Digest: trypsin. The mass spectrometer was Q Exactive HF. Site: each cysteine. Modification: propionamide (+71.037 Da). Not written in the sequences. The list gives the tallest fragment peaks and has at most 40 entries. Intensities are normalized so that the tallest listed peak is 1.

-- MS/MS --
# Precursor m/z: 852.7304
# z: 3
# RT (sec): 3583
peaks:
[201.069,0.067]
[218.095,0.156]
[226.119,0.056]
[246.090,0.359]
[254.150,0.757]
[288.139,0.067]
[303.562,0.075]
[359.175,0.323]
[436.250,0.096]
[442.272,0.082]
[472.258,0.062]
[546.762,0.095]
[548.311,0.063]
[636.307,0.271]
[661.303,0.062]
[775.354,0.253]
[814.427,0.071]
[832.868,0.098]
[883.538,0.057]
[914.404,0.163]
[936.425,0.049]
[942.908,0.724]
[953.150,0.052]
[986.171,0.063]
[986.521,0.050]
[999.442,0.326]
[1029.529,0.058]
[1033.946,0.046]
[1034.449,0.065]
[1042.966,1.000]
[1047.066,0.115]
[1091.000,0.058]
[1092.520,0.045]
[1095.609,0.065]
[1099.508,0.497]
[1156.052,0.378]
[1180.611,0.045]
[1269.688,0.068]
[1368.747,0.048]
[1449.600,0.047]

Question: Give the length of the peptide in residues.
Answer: 22 residues long.

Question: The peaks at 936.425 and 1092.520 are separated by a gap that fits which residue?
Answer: The spacing comes out at 156.095. That corresponds to arginine (R), residue mass 156.101.

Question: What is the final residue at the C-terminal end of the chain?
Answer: That is arginine (R).

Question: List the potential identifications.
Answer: ACLISLGYDVENDRQGDAEFNR [99%]

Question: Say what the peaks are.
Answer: y5 (636.307), y8 (936.425), y9 (1092.520), y9++ (546.762), y11++ (661.303), y13++ (775.354), y14++ (832.868), y15++ (914.404), y16++ (942.908), y17++ (999.442), y18++ (1042.966), y19++ (1099.508), y20++ (1156.052), b2 (246.090), b3 (359.175), b4 (472.258), y18-NH3++ (1034.449), y19-NH3++ (1091.000), a2 (218.095), internal CL (288.139)
Probably mixed in: VGPAEVENALAEHPAVAESAVVSSPDPVRGEVVK/4 at m/z 853.19, with b3 (254.150), y8 (883.538), y10 (1095.609), y12 (1269.688), y13 (1368.747)